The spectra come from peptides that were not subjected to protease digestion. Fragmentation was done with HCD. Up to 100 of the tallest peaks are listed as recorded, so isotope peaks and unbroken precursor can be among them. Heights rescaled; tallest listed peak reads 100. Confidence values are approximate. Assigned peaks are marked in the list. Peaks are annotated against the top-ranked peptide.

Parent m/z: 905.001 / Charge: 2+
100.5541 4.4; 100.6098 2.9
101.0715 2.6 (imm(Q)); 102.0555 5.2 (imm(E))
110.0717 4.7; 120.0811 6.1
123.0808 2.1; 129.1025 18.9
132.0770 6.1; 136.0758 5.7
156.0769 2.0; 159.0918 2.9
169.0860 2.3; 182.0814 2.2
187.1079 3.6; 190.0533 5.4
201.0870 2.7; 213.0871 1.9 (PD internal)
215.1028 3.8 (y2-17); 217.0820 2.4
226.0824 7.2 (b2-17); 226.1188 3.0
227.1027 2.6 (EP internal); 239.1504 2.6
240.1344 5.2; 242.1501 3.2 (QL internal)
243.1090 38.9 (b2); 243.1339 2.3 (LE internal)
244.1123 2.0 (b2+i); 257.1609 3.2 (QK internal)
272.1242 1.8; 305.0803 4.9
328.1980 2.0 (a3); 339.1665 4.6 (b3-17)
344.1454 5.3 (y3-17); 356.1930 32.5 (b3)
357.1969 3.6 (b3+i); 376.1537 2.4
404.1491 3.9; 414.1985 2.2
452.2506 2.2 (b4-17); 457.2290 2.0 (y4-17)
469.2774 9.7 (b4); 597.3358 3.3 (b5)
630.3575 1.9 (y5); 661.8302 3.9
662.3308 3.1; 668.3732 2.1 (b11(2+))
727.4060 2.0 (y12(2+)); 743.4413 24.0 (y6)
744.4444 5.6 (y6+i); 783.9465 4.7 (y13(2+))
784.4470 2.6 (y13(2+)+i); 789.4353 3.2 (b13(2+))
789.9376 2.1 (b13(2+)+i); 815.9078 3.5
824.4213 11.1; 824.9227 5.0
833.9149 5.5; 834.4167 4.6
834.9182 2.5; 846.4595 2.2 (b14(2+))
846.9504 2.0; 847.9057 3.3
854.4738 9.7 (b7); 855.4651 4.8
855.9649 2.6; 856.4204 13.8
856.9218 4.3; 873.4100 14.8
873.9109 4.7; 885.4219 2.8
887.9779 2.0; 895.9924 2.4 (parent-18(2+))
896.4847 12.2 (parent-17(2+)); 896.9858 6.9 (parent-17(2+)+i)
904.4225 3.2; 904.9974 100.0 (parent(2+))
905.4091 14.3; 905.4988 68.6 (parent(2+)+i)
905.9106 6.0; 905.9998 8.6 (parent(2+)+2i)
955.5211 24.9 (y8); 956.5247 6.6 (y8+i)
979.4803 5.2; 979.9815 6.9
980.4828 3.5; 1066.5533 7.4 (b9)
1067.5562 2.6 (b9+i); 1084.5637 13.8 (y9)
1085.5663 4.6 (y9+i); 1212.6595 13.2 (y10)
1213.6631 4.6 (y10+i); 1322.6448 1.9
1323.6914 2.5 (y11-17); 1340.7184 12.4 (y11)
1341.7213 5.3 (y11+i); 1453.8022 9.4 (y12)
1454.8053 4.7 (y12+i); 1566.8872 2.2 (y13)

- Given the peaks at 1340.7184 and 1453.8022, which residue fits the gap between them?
  Here the gap is 113.0838, a match for leucine or isoleucine (L/I) with its residue mass of 113.0841.

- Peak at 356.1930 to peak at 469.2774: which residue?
  The spacing comes out at 113.0844. That corresponds to leucine or isoleucine (L/I), residue mass 113.0841.

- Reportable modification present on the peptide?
  Nope.

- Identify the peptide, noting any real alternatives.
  {"NQLLQKEPDLRLENV": "near certain"}

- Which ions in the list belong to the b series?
  b2, b3, b4, b5, b7, b9, b11, b13 and b14.